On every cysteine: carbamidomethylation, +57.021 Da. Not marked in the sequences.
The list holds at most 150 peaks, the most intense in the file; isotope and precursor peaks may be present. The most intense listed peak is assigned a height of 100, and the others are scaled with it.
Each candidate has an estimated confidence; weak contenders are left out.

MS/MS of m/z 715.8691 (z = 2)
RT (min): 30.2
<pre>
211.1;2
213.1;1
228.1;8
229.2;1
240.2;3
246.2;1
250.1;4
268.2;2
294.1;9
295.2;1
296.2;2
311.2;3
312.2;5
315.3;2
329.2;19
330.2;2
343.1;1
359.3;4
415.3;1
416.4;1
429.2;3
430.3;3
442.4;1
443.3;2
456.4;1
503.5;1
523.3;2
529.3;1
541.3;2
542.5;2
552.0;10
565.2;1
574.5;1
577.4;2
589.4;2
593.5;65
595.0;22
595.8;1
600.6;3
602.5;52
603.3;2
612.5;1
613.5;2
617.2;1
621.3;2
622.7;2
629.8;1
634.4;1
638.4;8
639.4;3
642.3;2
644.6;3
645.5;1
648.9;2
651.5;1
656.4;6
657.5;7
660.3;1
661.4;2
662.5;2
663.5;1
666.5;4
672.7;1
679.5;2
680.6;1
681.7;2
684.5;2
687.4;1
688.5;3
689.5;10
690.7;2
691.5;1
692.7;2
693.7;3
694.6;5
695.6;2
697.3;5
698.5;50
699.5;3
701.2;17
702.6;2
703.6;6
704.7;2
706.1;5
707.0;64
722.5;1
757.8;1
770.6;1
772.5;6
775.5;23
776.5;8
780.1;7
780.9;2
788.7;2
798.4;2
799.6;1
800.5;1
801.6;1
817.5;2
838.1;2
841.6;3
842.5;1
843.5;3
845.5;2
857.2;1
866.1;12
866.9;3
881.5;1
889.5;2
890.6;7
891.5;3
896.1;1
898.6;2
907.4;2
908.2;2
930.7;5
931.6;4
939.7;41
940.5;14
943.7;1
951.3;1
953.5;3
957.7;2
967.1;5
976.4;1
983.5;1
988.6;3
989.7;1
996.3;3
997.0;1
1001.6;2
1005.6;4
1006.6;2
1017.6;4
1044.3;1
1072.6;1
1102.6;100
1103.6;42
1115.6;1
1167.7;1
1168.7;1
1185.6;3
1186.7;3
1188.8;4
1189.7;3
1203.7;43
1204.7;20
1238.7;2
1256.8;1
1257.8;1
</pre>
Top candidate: VQTPDDPTFALAR
Reliability: secure, 99%
Molecular formula: C63H99N17O21 | Monoisotopic mass: 1429.7201 Da | Mass error: +2.4 ppm
Fragment assignments: b2-NH3 211.1, b2 228.1, b3-H2O 311.2, b3-NH3 312.2, b3 329.2, y3 359.3, y4 430.3, b5-H2O 523.3, y10++ 552.0, y11-H2O++ 593.5, y11++ 602.5, b6-H2O 638.4, b6 656.4, y12++ 666.5, prec-H2O++ 707.0, y7 775.5, y7 13C 776.5, y8 890.6, y8 13C 891.5, y9-NH3 988.6, y9-NH3 13C 989.7, y9 1005.6, y9 13C 1006.6, y10 1102.6, y10 13C 1103.6, y11 1203.7, y11 13C 1204.7

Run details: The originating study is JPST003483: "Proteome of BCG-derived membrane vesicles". Sample source (organism): Mycobacterium tuberculosis variant bovis BCG. Recorded for this sample: strain: BCG; material: membrane vesicles; extract: SDS-PAGE in-gel tryptic digest. Digestion enzyme: trypsin. The mass spectrometer was LTQ Orbitrap Velos Pro. Fragment tolerance: 0.5 m/z.